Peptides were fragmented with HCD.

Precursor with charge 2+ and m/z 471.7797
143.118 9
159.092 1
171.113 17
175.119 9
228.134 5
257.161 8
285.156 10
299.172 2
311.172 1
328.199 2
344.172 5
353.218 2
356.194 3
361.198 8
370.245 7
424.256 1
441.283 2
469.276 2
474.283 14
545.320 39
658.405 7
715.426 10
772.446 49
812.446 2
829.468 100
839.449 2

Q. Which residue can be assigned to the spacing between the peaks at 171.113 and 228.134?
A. A gap of 57.021 fits glycine (G), residue mass 57.021.

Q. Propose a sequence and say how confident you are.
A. LGGGLALWR (prob. 99%)

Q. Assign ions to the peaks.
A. 175.119 (y1), 361.198 (y2), 474.283 (y3), 545.320 (y4), 658.405 (y5), 715.426 (y6), 772.446 (y7), 829.468 (y8), 171.113 (b2), 228.134 (b3), 285.156 (b4), 469.276 (b6), 344.172 (y2-NH3), 812.446 (y8-NH3), 143.118 (a2), 257.161 (a4), 441.283 (a6), 299.172 (int GGLA), 159.092 (imm W)

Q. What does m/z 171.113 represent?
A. The peak at m/z 171.113 is b2: the first 2 residues (LG), charge 1+.

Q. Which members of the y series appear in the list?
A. y1, y2, y3, y4, y5, y6, y7 and y8.

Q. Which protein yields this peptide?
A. Interferon regulatory factor 3 (IRF3, Q14653), residues 268 to 276.